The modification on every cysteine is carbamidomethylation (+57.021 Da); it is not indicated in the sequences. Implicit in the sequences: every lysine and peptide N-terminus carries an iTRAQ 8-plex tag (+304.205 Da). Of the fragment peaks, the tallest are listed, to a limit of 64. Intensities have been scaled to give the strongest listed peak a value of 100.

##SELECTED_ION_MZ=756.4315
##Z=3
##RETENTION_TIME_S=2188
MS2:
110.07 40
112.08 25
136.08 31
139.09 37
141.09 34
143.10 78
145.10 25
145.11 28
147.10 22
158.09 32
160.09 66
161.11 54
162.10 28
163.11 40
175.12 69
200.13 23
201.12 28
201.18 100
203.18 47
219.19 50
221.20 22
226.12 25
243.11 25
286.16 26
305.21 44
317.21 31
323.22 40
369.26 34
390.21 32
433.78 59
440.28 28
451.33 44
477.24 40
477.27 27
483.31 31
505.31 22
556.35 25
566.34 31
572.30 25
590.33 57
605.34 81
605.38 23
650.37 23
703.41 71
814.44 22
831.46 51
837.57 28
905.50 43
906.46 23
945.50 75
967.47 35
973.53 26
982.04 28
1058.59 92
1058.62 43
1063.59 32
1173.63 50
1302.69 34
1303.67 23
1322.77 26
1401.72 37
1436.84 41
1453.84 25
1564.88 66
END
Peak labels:
158.09,y_1-NH3
175.12,y_1
305.21,whole tag
369.26,b_1++
390.21,y_3
433.78,b_2++
477.24,y_4
483.31,b_3++
572.30,y_5-H2O
590.33,y_5
605.34,b_5++
703.41,y_6
814.44,y_7-NH3
831.46,y_7
945.50,y_8
1058.59,y_9
1173.63,y_10
1322.77,b_6
1401.72,y_12
1436.84,b_7
1564.88,b_8
Assignment: KEVEDLNQLLSSQR
Estimated confidence: firm, 99%
Lower-ranked matches: none close
Modified residues: only the fixed ones; Precursor mass error: -0.7 ppm; From protein: Centrosomal protein of 55 kDa (Cep55, Q8BT07); Protein's organism: Mus musculus

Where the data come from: Organism(s): Mus musculus. Sample details: material: cultured fibroblast cells; time: 24 h treatment; medium: DMEM with 10% fetal bovine serum; mixed in run: normal NIH-3T3 and Ras-transformed NIH-3T3 cells treated with vehicle (DMSO), geldanamycin, PU-H71 or pochoxime A. Proteolytic enzyme: trypsin. Run on TripleTOF 5600.